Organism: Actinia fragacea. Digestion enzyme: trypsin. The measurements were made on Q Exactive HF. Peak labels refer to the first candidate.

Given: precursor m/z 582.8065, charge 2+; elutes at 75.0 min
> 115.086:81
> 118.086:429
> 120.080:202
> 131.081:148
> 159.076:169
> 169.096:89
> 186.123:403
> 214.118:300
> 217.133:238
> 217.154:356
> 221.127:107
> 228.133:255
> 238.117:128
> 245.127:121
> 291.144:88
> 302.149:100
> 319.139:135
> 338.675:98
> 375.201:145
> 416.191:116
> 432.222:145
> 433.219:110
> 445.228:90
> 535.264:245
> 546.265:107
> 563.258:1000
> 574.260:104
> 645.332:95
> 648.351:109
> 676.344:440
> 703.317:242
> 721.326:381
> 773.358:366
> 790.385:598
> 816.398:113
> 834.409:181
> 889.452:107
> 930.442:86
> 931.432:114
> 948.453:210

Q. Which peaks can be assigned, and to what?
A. 118.086 is y1; 120.080 is imm. F; 131.081 is a2; 159.076 is b2; 217.154 is y2; 228.133 is a3; 238.117 is b3-H2O; 302.149 is int(PFG); 319.139 is int(FGGG); 375.201 is int(FIN); 416.191 is int(PFGGG); 432.222 is int(GFIN); 546.265 is a7; 563.258 is int(PFGGGF); 574.260 is b7; 703.317 is b8-H2O; 721.326 is b8; 816.398 is b9-H2O; 834.409 is b9; 930.442 is b10-H2O; 931.432 is b10-NH3; 948.453 is b10

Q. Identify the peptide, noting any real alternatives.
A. ASPFGGGFINVV - firm, 99%

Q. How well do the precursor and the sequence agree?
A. +0.8 ppm, based on a calculated m/z of 582.8060.

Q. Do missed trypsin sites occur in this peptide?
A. None present.